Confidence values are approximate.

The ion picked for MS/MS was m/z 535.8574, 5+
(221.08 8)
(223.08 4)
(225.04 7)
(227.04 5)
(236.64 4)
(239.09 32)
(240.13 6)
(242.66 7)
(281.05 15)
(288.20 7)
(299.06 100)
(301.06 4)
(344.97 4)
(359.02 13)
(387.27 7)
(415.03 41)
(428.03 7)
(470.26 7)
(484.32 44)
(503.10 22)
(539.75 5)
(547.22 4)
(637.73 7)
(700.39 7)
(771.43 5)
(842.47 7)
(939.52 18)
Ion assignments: 288.20 -> y2 +IR, 387.27 -> y3 +V, 484.32 -> y4 +P, 242.66 -> y4(2+), 700.39 -> y6 +SE, 771.43 -> y7 +A, 842.47 -> y8 +A, 939.52 -> y9 +P, 470.26 -> y9(2+), 547.22 -> b10-H3PO4(2+), 637.73 -> b11-H2O(2+), 240.13 -> int(PAA)
Peptide matches: {"RRGS[Phospho]SGS[Phospho]VDETLFALPAASEPVIR": 0.25, "RRGSS[Phospho]GS[Phospho]VDETLFALPAASEPVIR": 0.25, "RRGS[Phospho]S[Phospho]GSVDETLFALPAASEPVIR": 0.25, "RRGSSGS[Phospho]VDET[Phospho]LFALPAASEPVIR": 0.05}
Too few site-determining ions to place the modification firmly.

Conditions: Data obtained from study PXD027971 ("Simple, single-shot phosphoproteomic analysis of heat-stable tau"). The study covers Macaca mulatta and Rattus norvegicus. Recorded for this sample: material: dorsolateral prefrontal cortex; time: 28.6 years of age; age group: aged; extract: heat-stable fraction, TiO2 phosphopeptide enrichment. The protease used was trypsin. Note that the instrument was Q Exactive.